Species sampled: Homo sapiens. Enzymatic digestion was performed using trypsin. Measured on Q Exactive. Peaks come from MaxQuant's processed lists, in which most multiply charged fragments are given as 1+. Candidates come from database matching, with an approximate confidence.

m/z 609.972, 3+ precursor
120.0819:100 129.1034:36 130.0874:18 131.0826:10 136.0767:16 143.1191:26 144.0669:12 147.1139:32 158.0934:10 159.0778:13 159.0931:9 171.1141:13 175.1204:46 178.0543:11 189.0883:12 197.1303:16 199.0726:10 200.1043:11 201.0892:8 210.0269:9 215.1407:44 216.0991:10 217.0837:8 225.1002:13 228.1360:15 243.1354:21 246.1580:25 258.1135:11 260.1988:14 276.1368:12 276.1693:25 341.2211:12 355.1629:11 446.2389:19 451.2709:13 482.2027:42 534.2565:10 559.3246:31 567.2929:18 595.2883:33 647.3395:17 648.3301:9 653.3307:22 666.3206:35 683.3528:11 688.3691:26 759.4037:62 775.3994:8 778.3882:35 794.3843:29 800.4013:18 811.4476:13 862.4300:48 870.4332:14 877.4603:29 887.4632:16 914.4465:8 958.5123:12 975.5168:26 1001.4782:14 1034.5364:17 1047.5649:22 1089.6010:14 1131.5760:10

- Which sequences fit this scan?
  HSQEIAQFQAELAEAR 0.99

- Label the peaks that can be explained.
  120.0819 F immonium, 158.0934 y1-17, 175.1204 y1, 225.1002 b2, 246.1580 y2, 446.2389 y4, 482.2027 b4, 559.3246 y5, 567.2929 a5, 595.2883 b5, 666.3206 b6, 688.3691 y6, 759.4037 y7, 794.3843 b7, 870.4332 y8-17, 887.4632 y8, 1034.5364 y9